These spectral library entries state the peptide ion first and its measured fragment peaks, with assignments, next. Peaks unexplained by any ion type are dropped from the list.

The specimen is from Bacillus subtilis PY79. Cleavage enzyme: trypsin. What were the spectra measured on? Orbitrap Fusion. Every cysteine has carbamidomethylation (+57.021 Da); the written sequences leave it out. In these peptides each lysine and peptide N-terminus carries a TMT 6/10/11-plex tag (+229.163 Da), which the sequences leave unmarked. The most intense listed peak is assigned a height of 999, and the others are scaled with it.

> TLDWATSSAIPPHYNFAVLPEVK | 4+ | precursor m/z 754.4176
110.072:61 (imm. H)
199.108:72 (internal PE-CO)
227.103:101 (internal PE)
230.171:125 (intact tag)
376.277:254 (y1)
475.345:338 (y2)
495.237:60 (internal PPHY)
559.330:281 (b3)
604.388:220 (y3)
609.280:73 (internal PPHYN)
701.441:999 (y4)
745.410:216 (b4)
756.349:122 (internal PPHYNF)
814.525:59 (y5)
816.446:287 (b5)
917.498:167 (b6)
986.515:73 (b7-H2O)
1004.526:46 (b7)
1073.548:109 (b8-H2O)
1091.558:80 (b8)
1144.586:206 (b9-H2O)
1162.596:284 (b9)
1275.679:438 (b10)
1739.971:48 (y13)
1769.908:57 (b14)
1883.952:118 (b15)
2003.025:73 (a16)
2031.021:96 (b16)
2102.059:106 (b17)
Assignment confidence: 0.99

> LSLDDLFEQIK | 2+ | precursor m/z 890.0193
120.081:63 (imm. F)
230.171:999 (intact tag)
315.260:275 (a1)
343.255:275 (b1)
344.146:47 (internal LDD)
376.277:467 (y1)
402.292:56 (a2)
430.287:271 (b2)
489.361:205 (y2)
515.377:59 (a3)
543.372:72 (b3)
600.395:77 (y3-NH3)
617.420:183 (y3)
658.399:329 (b4)
746.463:105 (y4)
773.425:788 (b5)
858.516:61 (a6)
886.510:291 (b6)
893.529:103 (y5)
1033.578:122 (b7)
1121.640:64 (y7)
1122.643:69 (y7 M+1)
1162.620:161 (b8)
1163.623:166 (b8 M+1)
1290.678:50 (b9)
Assignment confidence: 0.99

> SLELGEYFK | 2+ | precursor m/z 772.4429
120.081:86 (imm. F)
230.171:947 (intact tag)
289.208:133 (a1)
317.203:420 (b1)
376.277:463 (y1)
402.292:168 (a2)
430.287:251 (b2)
523.346:290 (y2)
531.335:222 (a3)
559.331:828 (b3)
644.420:84 (a4)
672.415:276 (b4)
686.410:281 (y3)
729.436:259 (b5)
815.453:108 (y4)
830.484:227 (a6)
858.479:532 (b6)
872.474:383 (y5)
985.557:290 (y6)
993.548:135 (a7)
1021.542:272 (b7)
1114.599:147 (y7)
1168.609:98 (b8)
1227.681:112 (y8)
1543.880:999 (precursor)
Assignment confidence: 0.99

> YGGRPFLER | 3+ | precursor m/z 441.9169
112.087:164 (imm. R-NH3)
120.081:322 (imm. F)
136.076:438 (imm. Y)
158.092:132 (y1-NH3)
175.119:549 (y1)
230.170:999 (intact tag)
393.235:177 (b1)
417.246:182 (y3)
450.256:153 (b2)
507.278:194 (b3)
564.315:306 (y4)
646.353:318 (b4-NH3)
661.369:706 (y5)
663.378:202 (b4)
879.505:199 (a6)
907.500:175 (b6)
914.486:294 (y8-NH3)
1323.738:298 (precursor)
Assignment confidence: 0.99